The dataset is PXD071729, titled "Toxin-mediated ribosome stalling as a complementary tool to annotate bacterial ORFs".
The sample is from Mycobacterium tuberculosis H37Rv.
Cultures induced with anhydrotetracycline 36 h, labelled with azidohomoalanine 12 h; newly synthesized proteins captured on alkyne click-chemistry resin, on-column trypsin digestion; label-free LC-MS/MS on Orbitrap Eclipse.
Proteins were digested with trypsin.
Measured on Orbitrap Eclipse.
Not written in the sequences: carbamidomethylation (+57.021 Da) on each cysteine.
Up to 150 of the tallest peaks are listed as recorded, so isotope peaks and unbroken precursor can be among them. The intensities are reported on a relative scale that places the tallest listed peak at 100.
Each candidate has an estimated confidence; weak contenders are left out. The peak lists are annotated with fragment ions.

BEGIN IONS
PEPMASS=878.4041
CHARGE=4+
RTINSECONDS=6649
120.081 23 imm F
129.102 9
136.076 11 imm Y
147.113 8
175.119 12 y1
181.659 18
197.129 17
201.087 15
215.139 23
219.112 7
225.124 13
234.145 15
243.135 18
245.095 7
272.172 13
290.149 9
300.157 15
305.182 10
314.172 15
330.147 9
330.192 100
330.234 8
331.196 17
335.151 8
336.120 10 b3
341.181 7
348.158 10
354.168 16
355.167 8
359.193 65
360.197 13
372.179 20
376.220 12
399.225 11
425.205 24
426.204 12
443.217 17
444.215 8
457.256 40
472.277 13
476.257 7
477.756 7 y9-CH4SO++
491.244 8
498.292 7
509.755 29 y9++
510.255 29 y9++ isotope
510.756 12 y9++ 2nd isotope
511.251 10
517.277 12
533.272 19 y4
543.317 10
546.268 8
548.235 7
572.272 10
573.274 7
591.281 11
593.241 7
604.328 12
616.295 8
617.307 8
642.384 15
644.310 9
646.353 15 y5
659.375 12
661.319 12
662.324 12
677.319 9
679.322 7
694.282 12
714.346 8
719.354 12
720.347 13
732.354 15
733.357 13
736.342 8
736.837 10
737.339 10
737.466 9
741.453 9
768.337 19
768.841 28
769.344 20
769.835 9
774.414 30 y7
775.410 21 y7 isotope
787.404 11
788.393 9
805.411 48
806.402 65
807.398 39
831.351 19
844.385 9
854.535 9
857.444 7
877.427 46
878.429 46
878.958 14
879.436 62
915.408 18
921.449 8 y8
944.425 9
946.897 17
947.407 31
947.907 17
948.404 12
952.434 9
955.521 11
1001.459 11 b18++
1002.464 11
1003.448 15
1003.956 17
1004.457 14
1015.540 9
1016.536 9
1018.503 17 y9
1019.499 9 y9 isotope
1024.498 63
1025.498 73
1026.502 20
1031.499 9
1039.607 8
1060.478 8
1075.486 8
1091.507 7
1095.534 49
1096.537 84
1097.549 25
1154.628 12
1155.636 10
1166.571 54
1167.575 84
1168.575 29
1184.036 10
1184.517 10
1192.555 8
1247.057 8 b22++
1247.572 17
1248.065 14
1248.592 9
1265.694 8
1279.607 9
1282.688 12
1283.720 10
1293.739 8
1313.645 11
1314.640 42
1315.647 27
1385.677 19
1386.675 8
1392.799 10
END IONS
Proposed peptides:
  YGDVTVLDHMAYDGLHDVFTDQPM[+15.9949]GALTEQR (prob. 0.90)
Mods: oxidation on M24
Formula: C152H228N40O52S2
Theoretical neutral mass: 3509.5868 Da
Mass error: +0.1 ppm
Explained intensity: 10%
Cleavages seen: 8 of 30
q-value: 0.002
Probable co-eluting peptide: ELEAFAAFASDLDAASK (2+), giving y1 147.113, y2 234.145, b2 243.135, y3 305.182, b3 372.179, y4 376.220, b4 443.217, y6 604.328, b6 661.319, b7 732.354, y9 877.427, y10 1024.498, y11 1095.534, y12 1166.571, y13 1313.645